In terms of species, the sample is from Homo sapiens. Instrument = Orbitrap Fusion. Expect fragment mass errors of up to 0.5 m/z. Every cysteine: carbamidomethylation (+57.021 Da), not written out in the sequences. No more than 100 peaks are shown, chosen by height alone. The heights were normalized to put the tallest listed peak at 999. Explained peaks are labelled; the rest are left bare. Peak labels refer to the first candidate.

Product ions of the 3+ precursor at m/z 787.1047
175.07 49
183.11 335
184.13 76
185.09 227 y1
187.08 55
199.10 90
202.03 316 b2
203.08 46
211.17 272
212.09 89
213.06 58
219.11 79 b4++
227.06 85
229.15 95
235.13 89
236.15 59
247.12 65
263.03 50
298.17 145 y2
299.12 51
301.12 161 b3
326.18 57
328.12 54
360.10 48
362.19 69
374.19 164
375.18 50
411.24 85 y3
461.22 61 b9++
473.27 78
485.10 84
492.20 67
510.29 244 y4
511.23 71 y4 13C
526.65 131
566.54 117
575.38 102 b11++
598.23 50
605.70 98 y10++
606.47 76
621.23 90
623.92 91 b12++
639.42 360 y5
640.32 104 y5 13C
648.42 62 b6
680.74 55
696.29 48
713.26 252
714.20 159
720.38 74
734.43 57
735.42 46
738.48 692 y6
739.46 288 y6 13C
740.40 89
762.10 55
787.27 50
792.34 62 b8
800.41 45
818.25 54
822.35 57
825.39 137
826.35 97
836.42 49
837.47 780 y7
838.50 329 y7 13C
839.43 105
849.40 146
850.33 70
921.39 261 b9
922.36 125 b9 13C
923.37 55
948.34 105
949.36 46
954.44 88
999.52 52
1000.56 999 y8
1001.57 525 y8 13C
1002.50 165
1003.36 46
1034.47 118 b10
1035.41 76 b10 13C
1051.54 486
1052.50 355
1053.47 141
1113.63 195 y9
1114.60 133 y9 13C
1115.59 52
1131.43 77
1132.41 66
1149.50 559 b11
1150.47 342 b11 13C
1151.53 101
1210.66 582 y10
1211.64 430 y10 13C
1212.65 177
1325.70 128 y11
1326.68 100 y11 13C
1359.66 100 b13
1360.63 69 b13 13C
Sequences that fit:
  SNVK[+8.0142]PNSGELDPLYVVEVLLR[+10.0083] - 99%
Mods: a heavy SILAC label on K4 and a heavy SILAC label on R21 | Matched intensity: 59% | Backbone bonds with an ion: 17 of 20 | From protein: Exosome RNA helicase MTR4 (MTREX, P42285) | Protein positions: 681-701 | Protein's organism: Homo sapiens | Measured neutral mass: 2358.292 Da | Order not shown by the fragments: S1-N2, P5-N6, S7-G8